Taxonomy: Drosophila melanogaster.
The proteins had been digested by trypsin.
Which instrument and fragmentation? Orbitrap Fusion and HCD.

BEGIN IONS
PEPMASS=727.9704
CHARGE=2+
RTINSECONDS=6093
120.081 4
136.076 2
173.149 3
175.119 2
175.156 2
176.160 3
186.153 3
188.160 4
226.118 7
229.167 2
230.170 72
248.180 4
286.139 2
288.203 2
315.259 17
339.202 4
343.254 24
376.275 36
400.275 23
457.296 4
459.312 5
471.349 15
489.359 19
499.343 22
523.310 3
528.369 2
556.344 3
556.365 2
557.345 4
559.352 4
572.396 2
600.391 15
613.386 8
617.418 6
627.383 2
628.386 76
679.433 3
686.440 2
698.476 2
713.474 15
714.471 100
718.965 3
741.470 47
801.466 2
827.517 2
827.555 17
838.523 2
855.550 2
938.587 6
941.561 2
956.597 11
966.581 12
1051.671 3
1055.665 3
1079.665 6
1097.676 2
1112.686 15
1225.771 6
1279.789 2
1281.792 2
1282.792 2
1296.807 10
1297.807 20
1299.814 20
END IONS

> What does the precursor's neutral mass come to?
The expression (m/z − 1.00728) × 2 evaluates to 1453.926 Da.

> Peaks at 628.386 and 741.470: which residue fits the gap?
Peak-to-peak difference 113.084; matches leucine or isoleucine (L/I), residue mass 113.084.

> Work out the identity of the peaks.
y1 +K(+229.16) (376.28), y2 +L (489.36), y3 +Q (617.42), y4 +P (714.47), y5 +L (827.56), y6 +E (956.60), y7 +V (1055.67), y8 +G (1112.69), b1 +(+229.16)-L (343.25), b2 +G (400.28), b3 +V (499.34), b4 +E (628.39), b5 +L (741.47), b6 +P (838.52), b7 +Q (966.58), b8 +L (1079.67), y3-NH3 (600.39), y6-H2O (938.59), a1 (315.26), a3 (471.35), a5 (713.47), a8 (1051.67), precursor-H2O^2+ (718.97), internal PQ (226.12), internal GVE (286.14), internal LPQ (339.20), tag ion (230.17)

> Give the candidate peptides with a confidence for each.
1) (+229.16)-LGVELPQLK(+229.16), 99%

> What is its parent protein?
GH15921p (cg16820, Q9VK11), residues 175 to 183.

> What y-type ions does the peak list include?
y1, y2, y3, y4, y5, y6, y7 and y8.

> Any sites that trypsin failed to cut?
None present.